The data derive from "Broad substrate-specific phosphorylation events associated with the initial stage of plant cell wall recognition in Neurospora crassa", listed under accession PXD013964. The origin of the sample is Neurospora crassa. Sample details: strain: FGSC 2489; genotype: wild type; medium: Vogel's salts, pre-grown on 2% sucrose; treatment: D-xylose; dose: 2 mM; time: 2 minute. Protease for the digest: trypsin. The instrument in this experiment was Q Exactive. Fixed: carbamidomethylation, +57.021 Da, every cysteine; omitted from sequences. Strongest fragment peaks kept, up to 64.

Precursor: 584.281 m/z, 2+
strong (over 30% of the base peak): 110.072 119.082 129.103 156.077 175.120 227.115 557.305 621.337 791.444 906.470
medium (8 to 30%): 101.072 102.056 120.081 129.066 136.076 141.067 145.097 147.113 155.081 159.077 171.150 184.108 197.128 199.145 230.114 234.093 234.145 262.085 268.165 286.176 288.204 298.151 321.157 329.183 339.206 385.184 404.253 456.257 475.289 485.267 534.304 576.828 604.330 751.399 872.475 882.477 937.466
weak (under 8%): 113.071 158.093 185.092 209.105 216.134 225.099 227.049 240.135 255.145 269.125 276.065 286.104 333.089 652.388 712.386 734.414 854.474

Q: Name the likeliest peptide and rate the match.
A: TCDGISPVYR, 90%

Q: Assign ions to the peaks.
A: y(1) (175.120), y(4) (534.304), y(5) (621.337), y(6) (734.414), y(7) (791.444), y(8) (906.470), b(2) (262.085), y(1)-NH3 (158.093), y(2)-NH3 (321.157), a(2) (234.093), CDG internal (333.089), Imm-Y (136.076)

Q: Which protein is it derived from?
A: DNA-directed RNA polymerase subunit (NCU01638, F5HFM2), residues 230 to 239.